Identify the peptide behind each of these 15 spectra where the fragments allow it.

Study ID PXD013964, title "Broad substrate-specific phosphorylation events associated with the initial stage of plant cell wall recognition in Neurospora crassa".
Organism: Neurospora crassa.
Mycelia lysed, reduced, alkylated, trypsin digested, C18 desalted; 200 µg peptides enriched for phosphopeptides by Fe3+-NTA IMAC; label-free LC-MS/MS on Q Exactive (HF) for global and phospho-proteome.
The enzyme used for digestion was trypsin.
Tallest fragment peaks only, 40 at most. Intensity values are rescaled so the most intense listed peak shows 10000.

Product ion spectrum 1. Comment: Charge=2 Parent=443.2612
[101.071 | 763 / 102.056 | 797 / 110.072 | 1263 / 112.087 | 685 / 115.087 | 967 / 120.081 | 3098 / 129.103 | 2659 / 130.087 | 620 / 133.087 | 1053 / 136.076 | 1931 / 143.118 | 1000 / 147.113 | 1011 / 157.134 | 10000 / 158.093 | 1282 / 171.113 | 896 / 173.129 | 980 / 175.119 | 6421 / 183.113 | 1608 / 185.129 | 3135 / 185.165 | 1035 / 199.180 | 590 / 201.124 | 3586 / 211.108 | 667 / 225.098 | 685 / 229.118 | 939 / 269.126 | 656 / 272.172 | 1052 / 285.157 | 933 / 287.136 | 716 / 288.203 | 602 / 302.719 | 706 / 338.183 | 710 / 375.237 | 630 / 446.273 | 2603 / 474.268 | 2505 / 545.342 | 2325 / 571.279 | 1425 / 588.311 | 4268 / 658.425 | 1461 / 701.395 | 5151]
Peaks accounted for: y1 +R = 175.12; y4 +GLE = 474.27; y5 +N = 588.31; y6 +I = 701.40; b2 +AI = 185.13; y1-NH3 = 158.09; y2-NH3 = 287.14; y5-NH3 = 571.28; a2 = 157.13; int GL-CO = 143.12; int GL = 171.11; int ING = 285.16; imm(E) = 102.06; imm(R-NH3) = 112.09
Match: AIINGLER [99%]
Chemical formula: C38H68N12O12 | Stretches of unproven order: A1-I2, G5-E7

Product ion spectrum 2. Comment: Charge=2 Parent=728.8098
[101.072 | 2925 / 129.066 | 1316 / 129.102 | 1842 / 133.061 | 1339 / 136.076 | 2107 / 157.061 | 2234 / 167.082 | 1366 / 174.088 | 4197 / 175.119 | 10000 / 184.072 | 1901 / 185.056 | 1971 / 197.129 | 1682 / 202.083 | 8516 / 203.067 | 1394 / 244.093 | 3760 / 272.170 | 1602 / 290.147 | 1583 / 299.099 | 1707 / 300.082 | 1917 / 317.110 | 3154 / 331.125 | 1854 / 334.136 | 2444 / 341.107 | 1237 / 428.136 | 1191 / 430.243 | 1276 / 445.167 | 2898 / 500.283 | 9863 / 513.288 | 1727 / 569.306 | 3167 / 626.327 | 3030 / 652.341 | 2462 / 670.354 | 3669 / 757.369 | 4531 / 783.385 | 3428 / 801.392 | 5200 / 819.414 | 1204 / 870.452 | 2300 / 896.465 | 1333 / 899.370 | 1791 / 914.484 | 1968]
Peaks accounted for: y1 +R = 175.12; y2 +D = 290.15; y4 +PL = 500.28; y7 +MTS[Phospho] = 899.37; b2 +NS = 202.08; b3 +D = 317.11; b4 +Q = 445.17; y5-H3PO4 = 569.31; y6-H3PO4 = 670.35; y7-H3PO4 = 801.39; y8-H3PO4 = 914.48; b2-H2O = 184.07; b2-NH3 = 185.06; b3-H2O = 299.10; b3-NH3 = 300.08; b4-NH3 = 428.14; a2 = 174.09; int SD = 203.07; int DQ = 244.09; int SDQ = 331.13; imm(Q) = 101.07
Match: NSDQIMTS[Phospho]PLDR [98%]
Chemical formula: C55H94N17O25PS | Stretches of unproven order: N1-S2, M6-S8, P9-L10

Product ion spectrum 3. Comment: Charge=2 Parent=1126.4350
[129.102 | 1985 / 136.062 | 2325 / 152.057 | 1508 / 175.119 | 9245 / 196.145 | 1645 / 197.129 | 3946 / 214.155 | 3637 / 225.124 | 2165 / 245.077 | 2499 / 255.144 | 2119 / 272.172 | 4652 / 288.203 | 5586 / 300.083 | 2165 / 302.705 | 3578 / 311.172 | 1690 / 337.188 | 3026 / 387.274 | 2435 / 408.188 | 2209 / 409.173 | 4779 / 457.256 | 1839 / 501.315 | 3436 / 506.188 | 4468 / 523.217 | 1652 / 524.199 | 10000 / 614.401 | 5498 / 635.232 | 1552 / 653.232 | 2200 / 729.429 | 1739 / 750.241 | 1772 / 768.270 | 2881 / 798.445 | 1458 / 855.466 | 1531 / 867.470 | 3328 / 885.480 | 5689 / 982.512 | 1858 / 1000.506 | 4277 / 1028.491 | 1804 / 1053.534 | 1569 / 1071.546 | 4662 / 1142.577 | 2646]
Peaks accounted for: y1 +R = 175.12; y2 +L = 288.20; y3 +V = 387.27; y4 +N = 501.32; y5 +L = 614.40; y6 +D = 729.43; y7-H3PO4 = 798.45; y8-H3PO4 = 885.48; y9-H3PO4 = 1000.51; y10-H3PO4 = 1071.55; y11-H3PO4 = 1142.58; b2-NH3 = 225.12; b3-H3PO4 = 311.17; b6-H2O = 750.24; a2 = 214.16; int DE = 245.08
Match: QLS[Phospho]DDEDEAADSS[Phospho]DLNVLR [85%]; or QLS[Phospho]DDEDEAADS[Phospho]SDLNVLR [15%]
Chemical formula: C83H136N24O45P2 | Stretches of unproven order: Q1-S13

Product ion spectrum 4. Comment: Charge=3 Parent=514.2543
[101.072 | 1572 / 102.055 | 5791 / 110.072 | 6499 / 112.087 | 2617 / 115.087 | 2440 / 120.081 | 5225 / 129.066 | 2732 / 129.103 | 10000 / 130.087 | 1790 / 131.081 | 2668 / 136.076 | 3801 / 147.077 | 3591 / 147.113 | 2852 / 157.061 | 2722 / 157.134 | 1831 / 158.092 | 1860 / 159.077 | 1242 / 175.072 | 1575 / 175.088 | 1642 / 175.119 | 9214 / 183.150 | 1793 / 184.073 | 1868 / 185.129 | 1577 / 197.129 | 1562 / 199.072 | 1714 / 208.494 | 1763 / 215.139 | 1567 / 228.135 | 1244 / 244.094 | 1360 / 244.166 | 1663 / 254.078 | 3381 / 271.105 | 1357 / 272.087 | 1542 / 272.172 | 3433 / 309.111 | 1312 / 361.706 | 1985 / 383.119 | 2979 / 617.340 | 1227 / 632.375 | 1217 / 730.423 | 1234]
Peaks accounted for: y1 +R = 175.12; y5 = 632.38; y1-NH3 = 158.09; imm(Q) = 101.07; imm(E) = 102.06; imm(R-NH3) = 112.09
Match: RGSQS[Phospho]ALETVKER [40%]; or RGS[Phospho]QSALETVKER [15%]; or something unlisted [45%]

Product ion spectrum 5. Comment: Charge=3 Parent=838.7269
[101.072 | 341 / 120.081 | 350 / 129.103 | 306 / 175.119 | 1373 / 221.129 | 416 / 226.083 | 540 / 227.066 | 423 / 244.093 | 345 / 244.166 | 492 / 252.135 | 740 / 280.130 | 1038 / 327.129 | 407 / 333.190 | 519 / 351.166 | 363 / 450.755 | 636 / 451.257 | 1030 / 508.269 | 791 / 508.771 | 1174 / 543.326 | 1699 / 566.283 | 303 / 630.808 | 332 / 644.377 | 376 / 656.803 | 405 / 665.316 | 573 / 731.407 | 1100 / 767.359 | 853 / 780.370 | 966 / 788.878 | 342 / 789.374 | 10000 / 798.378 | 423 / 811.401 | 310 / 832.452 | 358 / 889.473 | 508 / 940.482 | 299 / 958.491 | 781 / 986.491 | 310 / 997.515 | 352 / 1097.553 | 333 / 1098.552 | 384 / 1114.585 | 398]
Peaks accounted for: y1 +R = 175.12; y3 +GT = 333.19; y5 +PI = 543.33; y6 +T = 644.38; y7 +S = 731.41; y8 +T = 832.45; y9 +G = 889.47; b2 +EN = 244.09; y10-H3PO4 = 958.49; y12-H3PO4 = 1114.59; b2-H2O = 226.08; b2-NH3 = 227.07; b3-H2O = 327.13; imm(Q) = 101.07
Match: ENTSGPRPYAQTGVS[Phospho]GTSTPIGTR [80%]; or something unlisted [20%]

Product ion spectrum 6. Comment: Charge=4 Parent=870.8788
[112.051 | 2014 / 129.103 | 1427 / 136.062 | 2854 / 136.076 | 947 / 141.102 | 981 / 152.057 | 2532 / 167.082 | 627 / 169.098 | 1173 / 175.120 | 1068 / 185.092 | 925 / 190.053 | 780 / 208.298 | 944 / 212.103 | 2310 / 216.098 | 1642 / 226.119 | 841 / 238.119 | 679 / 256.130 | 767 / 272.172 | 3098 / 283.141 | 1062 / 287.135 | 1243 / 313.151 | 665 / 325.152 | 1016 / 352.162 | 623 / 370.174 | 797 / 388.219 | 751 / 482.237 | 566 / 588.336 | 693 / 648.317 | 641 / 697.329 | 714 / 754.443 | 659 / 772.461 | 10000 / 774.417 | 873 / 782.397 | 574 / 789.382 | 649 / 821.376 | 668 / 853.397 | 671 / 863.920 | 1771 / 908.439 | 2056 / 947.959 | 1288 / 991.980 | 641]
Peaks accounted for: y6 = 648.32; y8 +PY = 908.44; y16^2 = 863.92; y18^2 +PA = 947.96; b2 +SQ = 216.10; b3 +A = 287.14; y1-H2O = 129.10; b6-H2O = 482.24; b9-H2O = 697.33; int PAS-H2O = 238.12; int PAS = 256.13; int APN = 283.14; imm(Y) = 136.08
Match: SQAAAASGASS[Phospho]PAPNAS[Phospho]PAPASSAYNKPYTGDVEK [30%]; or SQAAAAS[Phospho]GASSPAPNAS[Phospho]PAPASSAYNKPYTGDVEK [10%]; or SQAAAAS[Phospho]GASS[Phospho]PAPNASPAPASSAYNKPYTGDVEK [10%]; or SQAAAASGAS[Phospho]SPAPNAS[Phospho]PAPASSAYNKPYTGDVEK [5%]; or something unlisted [45%]

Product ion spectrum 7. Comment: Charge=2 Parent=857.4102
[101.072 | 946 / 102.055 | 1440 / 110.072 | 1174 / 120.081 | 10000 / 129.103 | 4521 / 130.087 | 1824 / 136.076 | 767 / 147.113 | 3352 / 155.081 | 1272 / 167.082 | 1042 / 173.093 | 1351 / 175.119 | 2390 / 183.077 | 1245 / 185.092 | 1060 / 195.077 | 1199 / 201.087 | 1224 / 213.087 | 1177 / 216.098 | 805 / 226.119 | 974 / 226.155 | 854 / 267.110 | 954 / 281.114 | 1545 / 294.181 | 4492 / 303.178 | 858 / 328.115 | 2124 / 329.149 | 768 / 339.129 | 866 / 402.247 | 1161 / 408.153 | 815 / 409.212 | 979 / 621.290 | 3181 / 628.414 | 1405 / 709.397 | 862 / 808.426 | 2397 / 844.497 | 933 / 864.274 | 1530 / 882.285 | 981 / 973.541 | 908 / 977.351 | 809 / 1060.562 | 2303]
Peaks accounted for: y1 +R = 175.12; y2 +Q = 303.18; y3 +V = 402.25; y5 +LI = 628.41; y7 +TD = 844.50; y8 +E = 973.54; y9 +S = 1060.56; b2 +QS = 216.10; a1 = 101.07; precursor-H3PO4^2 = 808.43; imm(E) = 102.06
Match: QSSAS[Phospho]LSETDLIVQR [70%]; or QSS[Phospho]ASLSETDLIVQR [30%]

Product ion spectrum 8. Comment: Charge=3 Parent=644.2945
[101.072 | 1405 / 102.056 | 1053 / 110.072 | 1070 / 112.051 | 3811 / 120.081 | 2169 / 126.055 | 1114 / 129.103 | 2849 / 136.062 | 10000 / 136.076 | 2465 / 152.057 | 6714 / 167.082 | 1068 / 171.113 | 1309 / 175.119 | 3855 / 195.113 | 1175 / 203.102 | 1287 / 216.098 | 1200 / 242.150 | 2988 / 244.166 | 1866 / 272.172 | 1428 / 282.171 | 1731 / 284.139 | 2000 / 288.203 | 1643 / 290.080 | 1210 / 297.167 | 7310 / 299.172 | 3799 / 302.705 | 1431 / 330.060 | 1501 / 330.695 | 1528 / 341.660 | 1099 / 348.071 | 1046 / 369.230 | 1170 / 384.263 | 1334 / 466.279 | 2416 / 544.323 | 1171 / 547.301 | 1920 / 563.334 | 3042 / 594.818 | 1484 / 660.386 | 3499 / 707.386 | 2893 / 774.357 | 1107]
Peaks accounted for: y1 +R = 175.12; y2 +L = 288.20; y4 +QQ = 544.32; y5 +Y = 707.39; imm(Q) = 101.07; imm(Y) = 136.08
Match: ASTGS[Phospho]PASSNGAGVYQQLR [35%]; or ASTGSPASS[Phospho]NGAGVYQQLR [5%]; or AS[Phospho]TGSPASSNGAGVYQQLR [5%]; or ASTGSPAS[Phospho]SNGAGVYQQLR [5%]; or something unlisted [50%]

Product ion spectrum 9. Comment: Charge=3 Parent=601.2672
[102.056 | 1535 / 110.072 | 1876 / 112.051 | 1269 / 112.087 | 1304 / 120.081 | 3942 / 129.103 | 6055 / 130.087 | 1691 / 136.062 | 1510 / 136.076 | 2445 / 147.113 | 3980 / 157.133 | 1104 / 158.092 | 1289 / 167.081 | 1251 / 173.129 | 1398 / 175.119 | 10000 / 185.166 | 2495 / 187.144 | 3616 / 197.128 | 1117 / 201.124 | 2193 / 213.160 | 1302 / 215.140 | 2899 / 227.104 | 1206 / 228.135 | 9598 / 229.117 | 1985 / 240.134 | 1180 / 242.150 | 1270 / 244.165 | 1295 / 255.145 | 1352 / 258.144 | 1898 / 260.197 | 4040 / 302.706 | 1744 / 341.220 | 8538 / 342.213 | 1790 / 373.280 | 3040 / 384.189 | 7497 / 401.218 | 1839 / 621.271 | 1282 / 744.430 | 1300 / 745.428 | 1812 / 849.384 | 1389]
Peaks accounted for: -
Match: no reliable match

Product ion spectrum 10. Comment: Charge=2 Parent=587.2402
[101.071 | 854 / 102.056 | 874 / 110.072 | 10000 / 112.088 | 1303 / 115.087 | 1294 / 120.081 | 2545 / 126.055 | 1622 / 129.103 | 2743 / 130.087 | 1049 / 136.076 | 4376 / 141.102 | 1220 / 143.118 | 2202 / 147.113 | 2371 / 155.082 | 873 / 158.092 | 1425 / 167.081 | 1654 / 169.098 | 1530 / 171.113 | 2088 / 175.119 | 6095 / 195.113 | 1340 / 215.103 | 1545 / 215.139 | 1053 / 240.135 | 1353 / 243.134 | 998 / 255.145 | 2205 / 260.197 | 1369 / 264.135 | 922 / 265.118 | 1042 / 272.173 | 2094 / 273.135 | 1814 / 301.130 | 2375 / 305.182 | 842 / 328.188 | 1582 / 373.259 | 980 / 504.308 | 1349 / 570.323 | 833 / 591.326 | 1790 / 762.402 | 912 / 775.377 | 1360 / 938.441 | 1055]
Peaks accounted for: y1 +R = 175.12; y2 +P = 272.17; y5 +TAF = 591.33; b2 +HY = 301.13; y1-NH3 = 158.09; y2-NH3 = 255.15; y7-H3PO4 = 775.38; y8-H3PO4 = 938.44; a2 = 273.14; imm(H) = 110.07; imm(R-NH3) = 112.09; imm(F) = 120.08; imm(Y) = 136.08
Match: HYS[Phospho]DTAFPR [98%]
Chemical formula: C49H69N14O18P | Stretches of unproven order: H1-Y2, S3-D4, T5-F7

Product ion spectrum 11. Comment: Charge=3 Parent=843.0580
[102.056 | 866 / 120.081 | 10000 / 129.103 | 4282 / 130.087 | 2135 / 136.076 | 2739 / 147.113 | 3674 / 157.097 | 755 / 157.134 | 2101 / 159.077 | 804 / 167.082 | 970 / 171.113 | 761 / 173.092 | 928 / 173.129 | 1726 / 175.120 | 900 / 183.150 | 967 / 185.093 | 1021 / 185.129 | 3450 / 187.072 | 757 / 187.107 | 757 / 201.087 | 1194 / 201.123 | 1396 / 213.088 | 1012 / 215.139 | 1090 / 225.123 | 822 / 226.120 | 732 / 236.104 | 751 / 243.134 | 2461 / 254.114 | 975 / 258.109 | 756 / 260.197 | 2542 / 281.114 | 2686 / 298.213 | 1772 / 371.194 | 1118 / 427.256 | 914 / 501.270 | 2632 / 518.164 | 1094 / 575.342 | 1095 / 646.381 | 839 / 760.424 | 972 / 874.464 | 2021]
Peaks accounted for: y1 +K = 147.11; y2 +I = 260.20; y5 +SDL = 575.34; y6 +A = 646.38; y7 +N = 760.42; y8 +N = 874.46; b2 +AL = 185.13; b3 +L = 298.21; b4 +E = 427.26; y1-H2O = 129.10; y1-NH3 = 130.09; a2 = 157.13; int LEQ = 371.19; imm(E) = 102.06; imm(Y) = 136.08
Match: ALLEQPSS[Phospho]PSYDADVNNASDLIK [50%]; or ALLEQPS[Phospho]SPSYDADVNNASDLIK [15%]; or ALLEQPSSPS[Phospho]YDADVNNASDLIK [15%]; or ALLEQPSSPSY[Phospho]DADVNNASDLIK [5%]

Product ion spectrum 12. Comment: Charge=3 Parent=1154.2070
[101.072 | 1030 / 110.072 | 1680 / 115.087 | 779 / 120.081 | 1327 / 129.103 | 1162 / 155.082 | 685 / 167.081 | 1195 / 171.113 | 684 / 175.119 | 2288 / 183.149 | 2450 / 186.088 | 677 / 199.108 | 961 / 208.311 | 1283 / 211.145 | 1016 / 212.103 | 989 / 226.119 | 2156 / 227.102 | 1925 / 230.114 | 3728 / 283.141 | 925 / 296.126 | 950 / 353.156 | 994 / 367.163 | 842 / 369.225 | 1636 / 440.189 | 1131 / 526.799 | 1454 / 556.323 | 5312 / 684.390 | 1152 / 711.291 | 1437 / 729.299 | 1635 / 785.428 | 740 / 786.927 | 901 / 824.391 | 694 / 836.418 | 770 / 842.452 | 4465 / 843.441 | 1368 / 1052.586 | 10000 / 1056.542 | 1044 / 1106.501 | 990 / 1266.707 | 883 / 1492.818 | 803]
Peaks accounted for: y1 +R = 175.12; y5 = 556.32; y6 +Q = 684.39; y7 +T = 785.43; y8 +G = 842.45; y10 +PI = 1052.59; y10^2 = 526.80; y12 +LT = 1266.71; y14 +PE = 1492.82; b3 +SQH = 353.16; b4 +S = 440.19; b7 +MSA = 729.30; b7-H2O = 711.29; int IG = 171.11; int PI-CO = 183.15; int GQ = 186.09; int TP = 199.11; int PI = 211.15; int TQ-H2O = 212.10; int QP = 226.12; int PE = 227.10; int TQ = 230.11; int PAN = 283.14; imm(Q) = 101.07; imm(H) = 110.07
Match: SQHSMSAIGSGQASGTGSVAS[Phospho]PELTPIGTQPANVR [55%]; or SQHSMSAIGS[Phospho]GQASGTGSVASPELTPIGTQPANVR [15%]; or SQHSMSAIGSGQAS[Phospho]GTGSVASPELTPIGTQPANVR [10%]; or SQHSMSAIGSGQASGTGS[Phospho]VASPELTPIGTQPANVR [5%]; or something unlisted [15%]

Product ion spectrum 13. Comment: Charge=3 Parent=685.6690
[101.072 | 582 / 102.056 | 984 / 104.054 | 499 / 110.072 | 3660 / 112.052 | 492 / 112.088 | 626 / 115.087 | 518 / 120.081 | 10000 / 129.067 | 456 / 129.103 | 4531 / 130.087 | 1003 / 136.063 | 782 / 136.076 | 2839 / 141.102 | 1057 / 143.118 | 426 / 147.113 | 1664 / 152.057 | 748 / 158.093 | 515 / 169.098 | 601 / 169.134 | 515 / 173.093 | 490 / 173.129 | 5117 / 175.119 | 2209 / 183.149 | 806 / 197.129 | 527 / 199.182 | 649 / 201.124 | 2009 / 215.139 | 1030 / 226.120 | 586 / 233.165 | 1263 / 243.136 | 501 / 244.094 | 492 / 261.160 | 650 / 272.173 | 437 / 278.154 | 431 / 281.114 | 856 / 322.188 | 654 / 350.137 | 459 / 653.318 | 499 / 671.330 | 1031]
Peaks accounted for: y1 +K = 147.11; b2 +SI = 201.12; y1-H2O = 129.10; y1-NH3 = 130.09; a2 = 173.13; imm(Q) = 101.07; imm(E) = 102.06; imm(F) = 120.08
Match: SIELFNEIAEDKEQFDK [60%]; or something unlisted [40%]

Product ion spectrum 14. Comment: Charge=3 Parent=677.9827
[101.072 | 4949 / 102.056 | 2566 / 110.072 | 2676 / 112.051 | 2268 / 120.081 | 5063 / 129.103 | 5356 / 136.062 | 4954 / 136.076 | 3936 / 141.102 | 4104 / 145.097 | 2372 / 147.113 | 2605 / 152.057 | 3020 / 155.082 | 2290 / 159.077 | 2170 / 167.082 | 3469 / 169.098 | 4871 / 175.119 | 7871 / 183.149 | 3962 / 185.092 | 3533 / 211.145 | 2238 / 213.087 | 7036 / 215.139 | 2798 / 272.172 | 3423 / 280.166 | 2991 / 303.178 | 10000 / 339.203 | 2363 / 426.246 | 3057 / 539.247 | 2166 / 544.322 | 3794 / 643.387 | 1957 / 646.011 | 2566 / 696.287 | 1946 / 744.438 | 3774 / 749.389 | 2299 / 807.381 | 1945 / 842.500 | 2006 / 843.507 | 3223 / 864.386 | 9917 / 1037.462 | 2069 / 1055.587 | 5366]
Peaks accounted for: y1 +R = 175.12; y2 +Q = 303.18; y5 +YDD = 696.29; y7 +PA = 864.39; b4-H3PO4 = 426.25; b7-H2O = 807.38; b9-H2O = 1037.46; imm(Q) = 101.07; imm(E) = 102.06; imm(Y) = 136.08
Match: RTS[Phospho]VSTIETLPAYDDQR [40%]; or RT[Phospho]SVSTIETLPAYDDQR [20%]; or RTSVS[Phospho]TIETLPAYDDQR [20%]; or RTSVST[Phospho]IETLPAYDDQR [5%]

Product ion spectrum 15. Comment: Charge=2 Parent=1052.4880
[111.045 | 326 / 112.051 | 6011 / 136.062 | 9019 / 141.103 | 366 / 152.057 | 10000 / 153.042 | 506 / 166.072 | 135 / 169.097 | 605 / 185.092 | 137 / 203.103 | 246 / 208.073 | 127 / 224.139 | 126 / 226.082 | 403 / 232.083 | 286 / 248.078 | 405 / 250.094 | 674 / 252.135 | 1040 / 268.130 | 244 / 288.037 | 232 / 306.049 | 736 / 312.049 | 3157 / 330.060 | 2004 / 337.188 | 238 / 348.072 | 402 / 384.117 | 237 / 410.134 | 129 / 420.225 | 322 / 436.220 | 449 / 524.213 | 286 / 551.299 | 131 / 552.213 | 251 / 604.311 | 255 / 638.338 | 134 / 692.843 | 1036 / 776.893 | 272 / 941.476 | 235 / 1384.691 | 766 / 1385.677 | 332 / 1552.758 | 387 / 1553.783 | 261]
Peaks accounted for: y5 = 551.30; y6 +S = 638.34; y9 +TTT = 941.48; y14 = 1384.69; y14^2 = 692.84; y16 +PA = 1552.76; y16^2 = 776.89; b2 +TT = 203.10; b3 +T[Phospho] = 384.12; b5 +PA = 552.21; b2-H2O = 185.09; a5 = 524.21
Match: TTT[Phospho]PAPAPGSTTTTTSTTTTK [85%]; or something unlisted [15%]
Chemical formula: C83H143N22O39P | Stretches of unproven order: P4-A5, P6-A7, P8-T12, T17-K21